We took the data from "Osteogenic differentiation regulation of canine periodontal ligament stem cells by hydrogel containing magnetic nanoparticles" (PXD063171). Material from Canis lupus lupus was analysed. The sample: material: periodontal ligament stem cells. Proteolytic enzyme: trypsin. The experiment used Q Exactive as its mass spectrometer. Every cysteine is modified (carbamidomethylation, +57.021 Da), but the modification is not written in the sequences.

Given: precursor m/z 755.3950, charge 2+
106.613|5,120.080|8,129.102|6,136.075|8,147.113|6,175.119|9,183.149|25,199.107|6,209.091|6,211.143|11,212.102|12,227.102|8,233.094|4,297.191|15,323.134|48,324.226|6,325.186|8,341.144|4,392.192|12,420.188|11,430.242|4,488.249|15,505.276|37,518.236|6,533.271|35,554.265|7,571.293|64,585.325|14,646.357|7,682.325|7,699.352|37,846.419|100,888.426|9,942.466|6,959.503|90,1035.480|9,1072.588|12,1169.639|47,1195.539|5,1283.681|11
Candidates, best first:
  EPNPILFQPNGGAR (confidence 0.99)
Precursor mass error: +1.2 ppm; Organism: Canis lupus; Precursor neutral mass: 1508.775 Da; Order taken from the database: E1-P2, P9-A13
Peaks accounted for:
106.613|5 (?),120.080|8 (immonium F),129.102|6 (?),136.075|8 (?),147.113|6 (?),175.119|9 (y(1)),183.149|25 (internal PI-CO),199.107|6 (a(2)),209.091|6 (b(2)-H2O),211.143|11 (internal PI),212.102|12 (internal PN),227.102|8 (b(2)),233.094|4 (?),297.191|15 (?),323.134|48 (b(3)-H2O),324.226|6 (internal PIL),325.186|8 (internal NPI),341.144|4 (b(3)),392.192|12 (?),420.188|11 (b(4)-H2O),430.242|4 (?),488.249|15 (?),505.276|37 (?),518.236|6 (?),533.271|35 (b(5)-H2O),554.265|7 (y(6)-NH3),571.293|64 (y(6)),585.325|14 (y(11)++),646.357|7 (b(6)-H2O),682.325|7 (y(7)-NH3),699.352|37 (y(7)),846.419|100 (y(8)),888.426|9 (?),942.466|6 (?),959.503|90 (y(9)),1035.480|9 (?),1072.588|12 (y(10)),1169.639|47 (y(11)),1195.539|5 (?),1283.681|11 (y(12))